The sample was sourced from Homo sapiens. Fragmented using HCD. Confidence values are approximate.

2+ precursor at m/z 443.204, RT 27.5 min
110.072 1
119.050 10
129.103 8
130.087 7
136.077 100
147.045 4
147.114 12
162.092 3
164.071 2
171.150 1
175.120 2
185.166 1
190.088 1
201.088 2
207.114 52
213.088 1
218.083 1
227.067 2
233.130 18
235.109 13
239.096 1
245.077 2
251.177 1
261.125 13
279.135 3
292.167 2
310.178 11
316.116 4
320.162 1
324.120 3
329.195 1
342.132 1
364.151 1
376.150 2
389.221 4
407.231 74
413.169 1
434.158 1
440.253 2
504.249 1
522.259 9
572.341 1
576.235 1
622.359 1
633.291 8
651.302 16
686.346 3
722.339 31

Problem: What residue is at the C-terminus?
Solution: Lysine, K.

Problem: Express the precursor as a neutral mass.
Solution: 884.393 Da, i.e. (m/z − 1.00728) × 2.

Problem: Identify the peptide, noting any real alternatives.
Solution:
1. YAEDPYK, probability 99%

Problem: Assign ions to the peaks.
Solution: y1 (147.11) | y2 (310.18) | y3 (407.23) | y4 (522.26) | y5 (651.30) | y6 (722.34) | b2 (235.11) | b3 (364.15) | b5 (576.24) | y1-H2O (129.10) | y1-NH3 (130.09) | y2-H2O (292.17) | y3-H2O (389.22) | y4-H2O (504.25) | y5-H2O (633.29) | a2 (207.11) | int. AE (201.09) | int. DP (213.09) | int. ED-H2O (227.07) | int. PY-CO (233.13) | int. ED (245.08) | int. PY (261.13) | int. AED (316.12) | int. EDP-H2O (324.12) | int. EDP (342.13) | int. DPY (376.15) | int. AEDP (413.17) | immonium Y (136.08)

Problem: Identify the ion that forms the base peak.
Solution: m/z 136.077 corresponds to immonium Y, i.e. the immonium ion of tyrosine.

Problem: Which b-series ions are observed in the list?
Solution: b2, b3 and b5.

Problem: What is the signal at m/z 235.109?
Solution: The ion at m/z 235.109 is b2, corresponding to the first 2 residues (YA), charge 1+.

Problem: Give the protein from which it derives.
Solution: Propionyl-CoA carboxylase alpha chain, mitochondrial (PCCA, P05165), residues 401 to 407.